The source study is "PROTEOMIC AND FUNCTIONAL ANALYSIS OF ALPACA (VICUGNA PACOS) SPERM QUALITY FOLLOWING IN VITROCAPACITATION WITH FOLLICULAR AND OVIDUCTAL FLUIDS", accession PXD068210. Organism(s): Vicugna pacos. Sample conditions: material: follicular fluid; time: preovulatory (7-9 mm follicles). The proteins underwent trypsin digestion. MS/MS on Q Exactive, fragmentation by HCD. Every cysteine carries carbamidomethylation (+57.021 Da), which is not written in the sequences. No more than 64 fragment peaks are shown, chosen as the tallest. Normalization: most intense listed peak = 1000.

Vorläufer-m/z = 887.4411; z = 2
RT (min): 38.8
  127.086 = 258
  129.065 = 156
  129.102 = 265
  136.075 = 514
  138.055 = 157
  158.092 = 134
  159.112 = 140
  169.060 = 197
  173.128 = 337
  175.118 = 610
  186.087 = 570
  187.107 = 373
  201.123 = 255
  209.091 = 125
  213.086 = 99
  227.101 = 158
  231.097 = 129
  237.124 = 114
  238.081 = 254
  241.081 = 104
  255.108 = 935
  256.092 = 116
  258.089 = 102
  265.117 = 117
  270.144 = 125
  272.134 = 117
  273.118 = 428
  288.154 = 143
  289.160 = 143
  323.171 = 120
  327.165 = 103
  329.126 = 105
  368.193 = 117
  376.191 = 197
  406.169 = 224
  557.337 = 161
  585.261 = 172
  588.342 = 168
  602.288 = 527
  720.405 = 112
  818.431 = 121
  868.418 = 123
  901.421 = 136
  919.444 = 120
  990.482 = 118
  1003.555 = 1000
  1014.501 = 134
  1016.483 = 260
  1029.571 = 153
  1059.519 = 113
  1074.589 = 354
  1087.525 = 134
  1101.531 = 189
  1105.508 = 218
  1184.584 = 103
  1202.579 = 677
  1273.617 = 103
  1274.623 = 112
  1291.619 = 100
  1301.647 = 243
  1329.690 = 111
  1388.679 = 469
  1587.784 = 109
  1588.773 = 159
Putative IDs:
* GQSISVTSIRPCATEAP	very high
Formula: C73H124N22O27S; Calculated mass: 1772.8727 Da; Precursor error: -2.8 ppm; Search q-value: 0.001; From protein: Complement component C7 (C7, A0ABM5D1R9); Neutral mass: 1772.868 Da
Fragment assignments: 187.107: y2, 901.421: y8, 1014.501: y9, 1101.531: y10, 1202.579: y11, 1301.647: y12, 1388.679: y13, 186.087: b2, 273.118: b3, 1029.571: b10, 1587.784: b15, 169.060: b2-NH3, 255.108: b3-H2O, 256.092: b3-NH3, 368.193: b4-H2O, 158.092: a2, 270.144: internal SIS-H2O, 288.154: internal SIS, 329.126: internal PCA